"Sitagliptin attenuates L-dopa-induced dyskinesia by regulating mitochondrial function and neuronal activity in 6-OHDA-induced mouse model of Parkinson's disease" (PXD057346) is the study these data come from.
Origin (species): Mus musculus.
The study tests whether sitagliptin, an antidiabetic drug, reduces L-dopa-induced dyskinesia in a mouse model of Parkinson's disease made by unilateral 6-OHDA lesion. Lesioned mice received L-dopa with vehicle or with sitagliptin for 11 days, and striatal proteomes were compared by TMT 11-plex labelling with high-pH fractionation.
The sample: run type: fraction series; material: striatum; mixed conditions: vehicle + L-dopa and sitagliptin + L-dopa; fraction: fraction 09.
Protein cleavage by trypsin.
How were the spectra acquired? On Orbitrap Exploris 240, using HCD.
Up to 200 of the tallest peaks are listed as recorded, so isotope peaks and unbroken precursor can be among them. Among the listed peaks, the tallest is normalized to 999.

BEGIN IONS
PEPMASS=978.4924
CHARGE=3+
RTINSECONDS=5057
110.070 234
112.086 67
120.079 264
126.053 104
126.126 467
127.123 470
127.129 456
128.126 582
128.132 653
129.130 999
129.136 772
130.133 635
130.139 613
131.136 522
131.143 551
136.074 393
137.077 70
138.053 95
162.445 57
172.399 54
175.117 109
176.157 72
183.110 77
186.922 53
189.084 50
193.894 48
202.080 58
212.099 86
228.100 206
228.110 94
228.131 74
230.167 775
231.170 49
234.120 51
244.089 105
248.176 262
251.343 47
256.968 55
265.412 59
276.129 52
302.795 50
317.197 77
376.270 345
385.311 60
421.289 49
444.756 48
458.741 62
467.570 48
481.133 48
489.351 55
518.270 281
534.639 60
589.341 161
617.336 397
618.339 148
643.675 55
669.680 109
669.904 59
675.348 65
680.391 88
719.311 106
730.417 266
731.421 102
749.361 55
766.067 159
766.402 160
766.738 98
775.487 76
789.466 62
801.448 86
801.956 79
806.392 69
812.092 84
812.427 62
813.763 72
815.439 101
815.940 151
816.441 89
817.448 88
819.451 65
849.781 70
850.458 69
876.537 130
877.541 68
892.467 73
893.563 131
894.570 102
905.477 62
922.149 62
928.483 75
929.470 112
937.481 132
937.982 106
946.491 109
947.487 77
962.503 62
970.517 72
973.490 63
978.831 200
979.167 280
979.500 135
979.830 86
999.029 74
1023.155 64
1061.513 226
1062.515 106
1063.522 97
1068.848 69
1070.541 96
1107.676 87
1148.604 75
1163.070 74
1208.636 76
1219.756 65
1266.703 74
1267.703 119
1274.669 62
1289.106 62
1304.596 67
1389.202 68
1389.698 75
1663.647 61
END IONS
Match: [TMT6plex]-SSNVLSEDQDSYLC[Carbamidomethyl]NVTLFRK[TMT6plex] (very high, 99%)
Modifications: a TMT 6/10/11-plex tag on the N-terminus, carbamidomethylation on C14 and a TMT 6/10/11-plex tag on K21 | Chemical formula: C121[13C]8H207N31[15N]2O42S | Bond coverage: 10 of 20 | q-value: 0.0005 | From protein: V-type proton ATPase subunit C 1 (Atp6v1c1, Q9Z1G3)
Peak labels:
m/z 112.086: Imm-R-NH3
m/z 120.079: Imm-F
m/z 126.126: tag reporter
m/z 127.123: tag reporter
m/z 127.129: tag reporter
m/z 128.126: tag reporter
m/z 128.132: tag reporter
m/z 129.130: tag reporter
m/z 129.136: tag reporter
m/z 130.133: tag reporter
m/z 130.139: tag reporter
m/z 131.136: tag reporter
m/z 131.143: tag reporter
m/z 136.074: Imm-Y
m/z 137.077: Imm-Y 13C
m/z 230.167: intact tag
m/z 231.170: intact tag 13C
m/z 317.197: b1
m/z 376.270: y1
m/z 518.270: b3
m/z 589.341: a4
m/z 617.336: b4
m/z 618.339: b4 13C
m/z 730.417: b5
m/z 731.421: b5 13C
m/z 775.487: y4-NH3
m/z 815.439: y11^2
m/z 815.940: y11^2 13C
m/z 816.441: y11^2 13C2
m/z 876.537: y5-NH3
m/z 877.541: y5-NH3 13C
m/z 893.563: y5
m/z 894.570: y5 13C
m/z 928.483: b7-H2O
m/z 929.470: b7-NH3
m/z 946.491: b7
m/z 947.487: b7 13C
m/z 1061.513: b8
m/z 1062.515: b8 13C
m/z 1063.522: b8 13C2
m/z 1266.703: y8
m/z 1304.596: b10